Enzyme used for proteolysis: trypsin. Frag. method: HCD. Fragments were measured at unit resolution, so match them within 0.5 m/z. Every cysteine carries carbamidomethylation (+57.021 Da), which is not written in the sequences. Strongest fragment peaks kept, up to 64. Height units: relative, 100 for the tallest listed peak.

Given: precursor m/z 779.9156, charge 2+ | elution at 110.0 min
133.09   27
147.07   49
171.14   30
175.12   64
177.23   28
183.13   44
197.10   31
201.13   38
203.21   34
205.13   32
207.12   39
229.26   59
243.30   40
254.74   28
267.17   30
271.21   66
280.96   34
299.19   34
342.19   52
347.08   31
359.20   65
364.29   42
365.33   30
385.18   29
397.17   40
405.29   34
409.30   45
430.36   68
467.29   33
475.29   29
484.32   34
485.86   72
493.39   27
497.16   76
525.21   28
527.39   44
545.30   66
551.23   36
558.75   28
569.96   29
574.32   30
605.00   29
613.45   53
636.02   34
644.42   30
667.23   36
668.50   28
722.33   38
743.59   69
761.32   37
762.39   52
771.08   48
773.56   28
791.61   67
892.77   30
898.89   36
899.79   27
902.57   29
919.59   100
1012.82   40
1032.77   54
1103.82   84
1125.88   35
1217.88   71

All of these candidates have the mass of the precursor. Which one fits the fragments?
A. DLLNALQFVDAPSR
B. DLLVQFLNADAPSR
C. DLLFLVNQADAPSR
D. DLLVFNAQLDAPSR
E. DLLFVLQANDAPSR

A, i.e. DLLNALQFVDAPSR. Tally of matched b and y ions: 14 for A, 9 for B, 8 for C, 10 for D and 10 for E.

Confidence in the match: 0.99
What each peak is:
175.12 y1
359.20 y3
430.36 y4
545.30 y5
644.42 y6
791.61 y7
919.59 y8
1032.77 y9
1103.82 y10
1217.88 y11
229.26 b2
342.19 b3
527.39 b5
773.56 y7-H2O
902.57 y8-NH3
201.13 a2
771.08 p-H2O^2+